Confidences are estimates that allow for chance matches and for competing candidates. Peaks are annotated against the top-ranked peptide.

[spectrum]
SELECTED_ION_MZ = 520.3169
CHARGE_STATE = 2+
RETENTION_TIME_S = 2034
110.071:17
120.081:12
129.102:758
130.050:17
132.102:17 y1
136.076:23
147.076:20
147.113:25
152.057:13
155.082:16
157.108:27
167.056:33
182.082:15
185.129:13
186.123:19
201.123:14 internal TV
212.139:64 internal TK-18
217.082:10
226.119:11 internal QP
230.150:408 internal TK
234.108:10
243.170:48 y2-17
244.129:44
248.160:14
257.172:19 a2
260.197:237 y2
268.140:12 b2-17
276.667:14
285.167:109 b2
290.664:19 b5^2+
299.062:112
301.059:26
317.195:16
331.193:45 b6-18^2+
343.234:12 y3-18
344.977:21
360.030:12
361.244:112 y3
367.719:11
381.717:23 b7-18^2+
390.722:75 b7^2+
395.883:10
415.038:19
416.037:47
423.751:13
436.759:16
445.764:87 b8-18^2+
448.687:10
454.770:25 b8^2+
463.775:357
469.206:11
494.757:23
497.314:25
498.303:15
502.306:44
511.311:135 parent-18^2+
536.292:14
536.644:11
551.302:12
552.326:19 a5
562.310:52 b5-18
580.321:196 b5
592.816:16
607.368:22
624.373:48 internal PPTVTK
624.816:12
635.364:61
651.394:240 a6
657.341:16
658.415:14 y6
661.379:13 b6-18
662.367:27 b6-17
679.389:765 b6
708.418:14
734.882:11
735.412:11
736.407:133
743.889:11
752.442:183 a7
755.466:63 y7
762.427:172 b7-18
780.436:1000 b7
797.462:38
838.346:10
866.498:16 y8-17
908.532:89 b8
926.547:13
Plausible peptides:
1) RQPPTVTKI [confident]
Chemical formula: C46H82N14O13
Error: +0.6 ppm
Bonds covered: 6 of 8
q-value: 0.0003
From protein: BRCA2-interacting transcriptional repressor EMSY (EMSY, Q7Z589)
Position in protein: 1111-1119
Taxon: Homo sapiens
Residues whose order the peaks leave open: R1-Q2, P4-T5

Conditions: Biological source: Homo sapiens. Sample details: extract: HLA-I bound peptides (immunoprecipitation). Protease treatment was omitted before the peptides were measured. Note that the data were acquired on Orbitrap Fusion Lumos with HCD fragmentation.